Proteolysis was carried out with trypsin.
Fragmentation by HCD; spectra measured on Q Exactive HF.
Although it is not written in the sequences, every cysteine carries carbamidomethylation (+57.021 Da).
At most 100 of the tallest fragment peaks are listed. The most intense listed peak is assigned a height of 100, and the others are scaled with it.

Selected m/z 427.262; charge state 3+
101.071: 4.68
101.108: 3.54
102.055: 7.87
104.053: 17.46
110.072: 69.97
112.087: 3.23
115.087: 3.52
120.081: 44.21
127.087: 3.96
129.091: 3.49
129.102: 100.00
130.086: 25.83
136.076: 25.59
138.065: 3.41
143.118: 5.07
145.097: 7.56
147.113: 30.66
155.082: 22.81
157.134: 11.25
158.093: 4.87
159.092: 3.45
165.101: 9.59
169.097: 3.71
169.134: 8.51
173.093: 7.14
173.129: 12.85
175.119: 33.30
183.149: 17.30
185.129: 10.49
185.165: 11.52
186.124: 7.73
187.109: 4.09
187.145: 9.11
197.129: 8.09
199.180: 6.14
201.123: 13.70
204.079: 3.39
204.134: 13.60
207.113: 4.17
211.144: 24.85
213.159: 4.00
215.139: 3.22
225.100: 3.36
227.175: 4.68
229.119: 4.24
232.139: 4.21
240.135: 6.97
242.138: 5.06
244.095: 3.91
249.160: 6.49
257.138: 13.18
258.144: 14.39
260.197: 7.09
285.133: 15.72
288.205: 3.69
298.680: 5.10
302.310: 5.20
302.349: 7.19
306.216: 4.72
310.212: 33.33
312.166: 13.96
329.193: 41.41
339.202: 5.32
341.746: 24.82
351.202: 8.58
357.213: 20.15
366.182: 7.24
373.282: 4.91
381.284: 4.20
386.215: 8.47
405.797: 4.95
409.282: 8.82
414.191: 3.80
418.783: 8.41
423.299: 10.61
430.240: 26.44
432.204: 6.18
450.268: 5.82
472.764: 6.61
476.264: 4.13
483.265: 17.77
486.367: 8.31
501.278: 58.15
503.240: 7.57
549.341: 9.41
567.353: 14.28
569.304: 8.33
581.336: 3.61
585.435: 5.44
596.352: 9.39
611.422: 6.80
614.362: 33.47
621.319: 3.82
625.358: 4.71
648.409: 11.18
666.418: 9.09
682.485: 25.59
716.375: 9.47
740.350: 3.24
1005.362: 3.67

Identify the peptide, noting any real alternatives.
* EKPLVVLATPGR - very high

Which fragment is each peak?
175.119 (y1); 232.139 (y2); 329.193 (y3); 165.101 (y3(2+)); 430.240 (y4); 501.278 (y5); 614.362 (y6); 258.144 (b2); 567.353 (b5); 666.418 (b6); 158.093 (y1-17); 312.166 (y3-17); 207.113 (y4-17(2+)); 483.265 (y5-18); 242.138 (y5-18(2+)); 596.352 (y6-18); 298.680 (y6-18(2+)); 240.135 (b2-18); 169.097 (b3-18(2+)); 450.268 (b4-18); 549.341 (b5-18); 648.409 (b6-18); 102.055 (a1); 310.212 (PLV internal); 409.282 (PLVV internal); 101.108 (imm. K); 112.087 (imm. R-17)